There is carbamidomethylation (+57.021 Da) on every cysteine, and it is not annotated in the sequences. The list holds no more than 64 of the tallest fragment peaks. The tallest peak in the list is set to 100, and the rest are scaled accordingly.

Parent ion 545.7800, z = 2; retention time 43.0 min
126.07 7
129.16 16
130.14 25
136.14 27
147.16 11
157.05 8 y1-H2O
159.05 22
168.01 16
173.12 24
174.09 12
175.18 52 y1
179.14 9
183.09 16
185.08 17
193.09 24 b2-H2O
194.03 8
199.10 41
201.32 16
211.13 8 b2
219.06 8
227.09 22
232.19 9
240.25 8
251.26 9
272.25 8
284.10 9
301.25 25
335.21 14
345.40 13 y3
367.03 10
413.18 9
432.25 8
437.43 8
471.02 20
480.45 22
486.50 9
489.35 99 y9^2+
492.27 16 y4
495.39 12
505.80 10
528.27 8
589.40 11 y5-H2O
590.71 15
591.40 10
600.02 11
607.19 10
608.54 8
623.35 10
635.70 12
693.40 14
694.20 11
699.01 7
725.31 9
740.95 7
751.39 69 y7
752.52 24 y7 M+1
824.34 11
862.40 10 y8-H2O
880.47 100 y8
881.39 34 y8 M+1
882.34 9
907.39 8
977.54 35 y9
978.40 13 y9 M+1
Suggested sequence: LPEGSDFAVR
How sure: 99%
Alternative assignments: nothing close
Modifications: none
Matched intensity: 44%
From protein: Thioesterase (MSMEI_3819, I7G3W4)
Location: 219-228
Taxon: Mycolicibacterium smegmatis
Precursor neutral mass: 1089.545 Da
Order taken from the database: G4-D6, A8-V9

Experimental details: The sample under study is from Mycolicibacterium smegmatis. Conditions of this sample: material: whole cells; medium: Middlebrook 7H9; time: mid-exponential phase (OD600 0.8); genotype: nagA deletion mutant. enzyme=trypsin. Spectra were acquired on Orbitrap Fusion. Fragment m/z values are accurate only to about 0.5.